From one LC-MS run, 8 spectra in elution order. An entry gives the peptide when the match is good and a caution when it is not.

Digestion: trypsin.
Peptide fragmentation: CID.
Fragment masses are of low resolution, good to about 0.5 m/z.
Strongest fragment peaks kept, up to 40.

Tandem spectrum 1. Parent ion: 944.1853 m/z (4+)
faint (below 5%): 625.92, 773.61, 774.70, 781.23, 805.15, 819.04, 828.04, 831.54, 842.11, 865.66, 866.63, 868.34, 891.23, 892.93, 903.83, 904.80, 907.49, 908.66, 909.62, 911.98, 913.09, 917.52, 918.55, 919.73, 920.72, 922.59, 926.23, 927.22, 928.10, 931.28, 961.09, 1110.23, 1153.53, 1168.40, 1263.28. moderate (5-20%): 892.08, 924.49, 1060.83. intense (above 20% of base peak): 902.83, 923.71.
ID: APLRVQVQDNEGC[Carbamidomethyl]SVEATVKDNGN[Deamidated]GTYSC[Carbamidomethyl]SYVPR as its M+2 isotope
Reliability: unlikely, 25%
Runners-up: APLRVQVQDNEGC[Carbamidomethyl]SVEATVKDN[Deamidated]GNGTYSC[Carbamidomethyl]SYVPR as its M+2 isotope (unlikely, 25%)
Observed mass: 3772.712 Da (M+2 peak)
Annotated peaks for the leading candidate: 909.62 y16++; 922.59 y25+++; 892.08 b16++

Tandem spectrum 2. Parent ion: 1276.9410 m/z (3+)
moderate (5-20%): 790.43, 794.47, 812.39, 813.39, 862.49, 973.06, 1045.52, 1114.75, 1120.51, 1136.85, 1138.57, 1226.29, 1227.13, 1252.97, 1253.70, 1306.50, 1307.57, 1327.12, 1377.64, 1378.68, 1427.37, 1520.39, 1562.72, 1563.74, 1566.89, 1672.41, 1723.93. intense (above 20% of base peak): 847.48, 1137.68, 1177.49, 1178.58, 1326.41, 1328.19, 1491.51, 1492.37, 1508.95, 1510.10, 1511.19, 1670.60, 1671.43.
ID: SGGASEPLLPHQPSLETQLYC[Carbamidomethyl]GQAEGGSEGPSTSGTLK as its M+1 isotope
Reliability: likely, 75%
Runners-up: SGGASEPLLPHQPSLETQLYC[Carbamidomethyl]GQ[Deamidated]AEGGSEGPSTSGTLK (unlikely, 10%)
Observed mass: 3827.801 Da (M+1 peak)
Annotated peaks for the leading candidate: 790.43 y8+; 847.48 y9+; 1120.51 y12+; 1177.49 y13+; 1306.50 y14+; 1377.64 y15+; 1562.72 y17+; 1114.75 y22++; 1508.95 y29++; 1670.60 y32++; 812.39 b9+; 1226.29 b23++; 1326.41 b25++; 1491.51 b29++; 1045.52 y11-H2O+; 794.47 b9-H2O+; 813.39 b9+ M+1; 1307.57 y14+ M+1; 1378.68 y15+ M+1; 1563.74 y17+ M+1

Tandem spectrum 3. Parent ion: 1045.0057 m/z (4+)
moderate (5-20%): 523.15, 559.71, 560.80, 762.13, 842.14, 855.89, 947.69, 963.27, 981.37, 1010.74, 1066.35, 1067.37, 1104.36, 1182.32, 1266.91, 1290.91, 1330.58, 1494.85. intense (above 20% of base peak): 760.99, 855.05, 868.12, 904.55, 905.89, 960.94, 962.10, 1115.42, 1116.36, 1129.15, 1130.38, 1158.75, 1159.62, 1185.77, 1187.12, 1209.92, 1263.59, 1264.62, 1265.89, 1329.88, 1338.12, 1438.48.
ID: [Carbamidomethyl]-RPPDAGGC[Carbamidomethyl]LHADTDMGVLC[Carbamidomethyl]PTGC[Carbamidomethyl]TLQQTLLNQERPIK
Reliability: unlikely, 30%
Observed mass: 4175.994 Da
Annotated peaks: 1129.15 y19++; 1185.77 y20++; 1263.59 y22++; 1494.85 y26++; 1066.35 y28+++; 523.15 b4+; 868.12 b8+; 981.37 b9+; 559.71 b10++; 760.99 b14++; 855.05 b16++; 904.55 b17++; 960.94 b18++

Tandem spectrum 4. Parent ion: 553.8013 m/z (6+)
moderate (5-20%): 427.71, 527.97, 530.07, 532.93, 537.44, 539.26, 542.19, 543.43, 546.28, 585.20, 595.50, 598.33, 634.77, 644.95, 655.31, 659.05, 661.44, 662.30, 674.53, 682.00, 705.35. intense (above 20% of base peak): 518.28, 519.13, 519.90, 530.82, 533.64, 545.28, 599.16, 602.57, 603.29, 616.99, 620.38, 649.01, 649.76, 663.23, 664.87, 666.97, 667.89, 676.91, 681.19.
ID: none found
Observed mass: 3316.764 Da

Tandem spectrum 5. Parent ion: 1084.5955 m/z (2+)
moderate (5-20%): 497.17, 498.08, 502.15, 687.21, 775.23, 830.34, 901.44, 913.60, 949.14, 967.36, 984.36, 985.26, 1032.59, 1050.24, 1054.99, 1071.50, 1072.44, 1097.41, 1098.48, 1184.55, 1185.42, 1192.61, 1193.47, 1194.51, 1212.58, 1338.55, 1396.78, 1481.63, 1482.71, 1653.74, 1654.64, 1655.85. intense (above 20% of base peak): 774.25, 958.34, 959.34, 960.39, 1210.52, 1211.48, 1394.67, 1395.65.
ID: [Carbamidomethyl]-LTATAGDSPLLIGADNVLELK
Reliability: likely, 70%
Observed mass: 2167.176 Da
Annotated peaks: 502.15 y4+; 830.34 y7+; 901.44 y8+; 958.34 y9+; 1071.50 y10+; 1184.55 y11+; 1394.67 y13+; 1481.63 y14+; 1653.74 y16+; 913.60 y18++; 949.14 y19++; 687.21 b7+; 774.25 b8+; 984.36 b10+; 1097.41 b11+; 1210.52 b12+; 1338.55 b14+; 497.17 b5-H2O+; 967.36 b10-NH3+; 1192.61 b12-H2O+; 775.23 b8+ M+1; 959.34 y9+ M+1; 1072.44 y10+ M+1; 1098.48 b11+ M+1; 1185.42 y11+ M+1; 1211.48 b12+ M+1; 1395.65 y13+ M+1; 1482.71 y14+ M+1

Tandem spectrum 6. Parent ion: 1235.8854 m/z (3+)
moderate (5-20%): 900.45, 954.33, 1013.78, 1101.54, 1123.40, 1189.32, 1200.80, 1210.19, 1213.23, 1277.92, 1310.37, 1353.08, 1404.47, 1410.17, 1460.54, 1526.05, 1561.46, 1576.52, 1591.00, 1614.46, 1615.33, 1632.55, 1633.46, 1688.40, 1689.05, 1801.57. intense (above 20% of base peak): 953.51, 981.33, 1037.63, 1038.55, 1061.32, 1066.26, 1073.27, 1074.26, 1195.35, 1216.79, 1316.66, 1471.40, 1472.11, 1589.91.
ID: [Carbamidomethyl]-GNDAIQC[Carbamidomethyl]ADSGQWTAPAPFC[Carbamidomethyl]EALQC[Carbamidomethyl]PEFPVPSK
Reliability: unlikely, 30%
Observed mass: 3704.634 Da
Annotated peaks: 900.45 y8+; 953.51 y16++; 1037.63 y18++; 1073.27 y19++; 1123.40 y20++; 1216.79 y21++; 1353.08 y24++; 1410.17 y25++; 1526.05 y27++; 1589.91 y28++; 1460.54 b13+; 1561.46 b14+; 1632.55 b15+; 1688.40 b30++

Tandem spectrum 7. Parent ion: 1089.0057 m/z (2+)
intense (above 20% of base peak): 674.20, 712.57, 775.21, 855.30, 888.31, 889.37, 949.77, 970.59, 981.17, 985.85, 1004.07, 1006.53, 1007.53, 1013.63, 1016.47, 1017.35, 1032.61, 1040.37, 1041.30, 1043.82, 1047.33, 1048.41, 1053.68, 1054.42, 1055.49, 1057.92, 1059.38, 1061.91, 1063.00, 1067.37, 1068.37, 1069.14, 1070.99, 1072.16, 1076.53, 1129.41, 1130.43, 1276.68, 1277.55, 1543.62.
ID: GEELDEDLFLQLTGGH[Carbamidomethyl]EAF
Reliability: unlikely, 30%
Runners-up: GEELDEDLFLQLTGGHE[Carbamidomethyl]AF (unlikely, 10%)
Observed mass: 2175.997 Da
Annotated peaks for the leading candidate: 674.20 y6+; 775.21 y7+; 888.31 y8+; 1016.47 y9+; 1129.41 y10+; 1276.68 y11+; 1048.41 b9+; 889.37 y8+ M+1; 1017.35 y9+ M+1; 1130.43 y10+ M+1

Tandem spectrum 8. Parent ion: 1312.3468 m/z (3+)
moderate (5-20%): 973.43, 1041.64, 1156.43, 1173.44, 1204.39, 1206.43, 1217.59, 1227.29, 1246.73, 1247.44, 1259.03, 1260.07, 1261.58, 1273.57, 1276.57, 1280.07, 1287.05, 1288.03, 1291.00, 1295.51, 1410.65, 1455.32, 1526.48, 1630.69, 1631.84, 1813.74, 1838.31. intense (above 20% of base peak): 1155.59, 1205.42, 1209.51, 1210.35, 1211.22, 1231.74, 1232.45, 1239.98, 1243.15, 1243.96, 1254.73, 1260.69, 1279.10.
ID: unknown
Observed mass: 3934.019 Da